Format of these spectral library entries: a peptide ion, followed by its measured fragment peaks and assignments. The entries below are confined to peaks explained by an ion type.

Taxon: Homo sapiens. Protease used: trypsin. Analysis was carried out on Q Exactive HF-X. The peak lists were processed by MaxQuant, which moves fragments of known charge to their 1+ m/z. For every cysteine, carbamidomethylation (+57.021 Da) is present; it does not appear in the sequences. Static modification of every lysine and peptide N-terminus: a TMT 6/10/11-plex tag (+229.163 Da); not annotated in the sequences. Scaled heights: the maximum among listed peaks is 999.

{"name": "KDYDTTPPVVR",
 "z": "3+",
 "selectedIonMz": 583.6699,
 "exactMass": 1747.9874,
 "data": {"230.171": [999, "tag ion"], "175.119": [689, "y1+"], "702.457": [689, "b2+"], "1182.644": [440, "b6+"], "567.363": [350, "y5+"], "490.777": [274, "b4++"], "1164.633": [261, "b6-H2O+"], "550.336": [181, "y5-NH3+"], "1081.596": [151, "b5+"], "294.184": [146, "internal PPV"], "470.310": [137, "y4+"], "158.093": [127, "y1-NH3+"], "1047.550": [119, "y9+"], "769.459": [108, "y7+"], "1063.586": [93, "b5-H2O+"], "257.162": [92, "y2-NH3+"], "559.435": [90, "a1+"], "112.087": [82, "Imm-R-NH3"], "393.250": [68, "internal PPVV"]}}
Match probability: 99%

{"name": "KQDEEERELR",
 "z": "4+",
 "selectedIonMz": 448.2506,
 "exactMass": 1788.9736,
 "data": {"230.171": [999, "tag ion"], "702.391": [446, "y5+"], "175.120": [353, "y1+"], "288.204": [290, "y2+"], "415.762": [229, "b3++"], "102.055": [200, "Imm-E"], "417.247": [144, "y3+"], "573.348": [115, "y4+"], "1373.746": [102, "b7+"], "480.784": [100, "b4++ isotope"], "158.093": [91, "y1-NH3+"], "544.805": [86, "b5++"], "480.283": [83, "b4++"], "480.743": [73, "y7++"], "112.087": [68, "Imm-R-NH3"], "715.488": [65, "b2+"], "101.071": [63, "Imm-Q"], "294.218": [57, "b1++"], "399.237": [52, "y3-H2O+"]}}
Match probability: 99%

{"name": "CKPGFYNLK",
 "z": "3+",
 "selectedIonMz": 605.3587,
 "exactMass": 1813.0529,
 "data": {"230.171": [999, "tag ion"], "376.277": [359, "y1+"], "120.081": [288, "Imm-F"], "719.466": [199, "a2+"], "1020.609": [195, "a5+"], "747.462": [122, "b2+"], "136.076": [117, "Imm-Y"], "489.361": [113, "y2+"], "390.202": [105, "b1+"], "603.406": [90, "y3+"], "1048.604": [88, "b5+"], "901.535": [80, "b4+"], "362.207": [77, "a1+"], "766.470": [66, "y4+"]}}
Match probability: 99%

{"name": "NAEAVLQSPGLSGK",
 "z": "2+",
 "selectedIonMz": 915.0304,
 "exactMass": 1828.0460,
 "data": {"787.490": [999, "y6+"], "615.332": [898, "b4+"], "714.400": [853, "b5+"], "230.171": [848, "tag ion"], "544.294": [712, "b3+"], "874.522": [493, "y7+"], "827.485": [448, "b6+"], "344.214": [417, "b1+"], "520.331": [404, "y3+"], "433.298": [300, "y2+"], "415.251": [271, "b2+"], "1115.666": [241, "y9+"], "376.277": [216, "y1+"], "1042.575": [181, "b8+"], "387.256": [169, "a2+"], "1002.581": [154, "y8+"], "686.406": [153, "a5+"], "955.544": [143, "b7+"], "516.299": [134, "a3+"], "587.337": [112, "a4+"], "690.437": [103, "y5+"], "316.219": [103, "a1+"], "633.415": [77, "y4+"], "986.558": [63, "y8-NH3+ isotope"], "1024.564": [54, "b8-H2O+"], "985.559": [51, "y8-NH3+"], "927.549": [41, "a7+"], "697.373": [34, "b5-NH3+"], "856.513": [33, "y7-H2O+"], "1014.581": [33, "a8+"], "769.480": [32, "y6-H2O+"], "102.055": [30, "Imm-E"], "272.125": [29, "internal AEA"], "242.151": [27, "internal LQ"], "201.087": [26, "internal AE"], "155.082": [25, "internal PG"], "598.303": [25, "b4-NH3+"], "355.198": [24, "internal SPGL"]}}
Match probability: 99%

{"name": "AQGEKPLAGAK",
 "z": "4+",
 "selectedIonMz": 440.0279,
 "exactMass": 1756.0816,
 "data": {"972.590": [999, "b5+"], "230.171": [672, "tag ion"], "944.595": [400, "a5+"], "376.277": [370, "y1+"], "504.336": [318, "y3+"], "575.373": [220, "y4+"], "1154.733": [140, "a7+"], "183.150": [138, "internal PL-CO"], "615.331": [97, "b4+"], "486.288": [95, "b3+"], "447.314": [94, "y2+"], "1182.729": [89, "b7+"], "301.208": [80, "b1+"], "429.267": [68, "b2+"], "102.055": [64, "Imm-E"], "211.145": [59, "internal PL"], "101.071": [53, "Imm-Q"], "1069.642": [41, "b6+"], "469.262": [39, "b3-NH3+"], "954.578": [33, "b5-H2O+"], "688.457": [32, "y5+"], "273.213": [26, "a1+"], "544.330": [19, "internal GEK"], "1253.765": [19, "b8+"], "187.072": [18, "internal GE"], "656.403": [18, "y9-NH3++"]}}
Match probability: 99%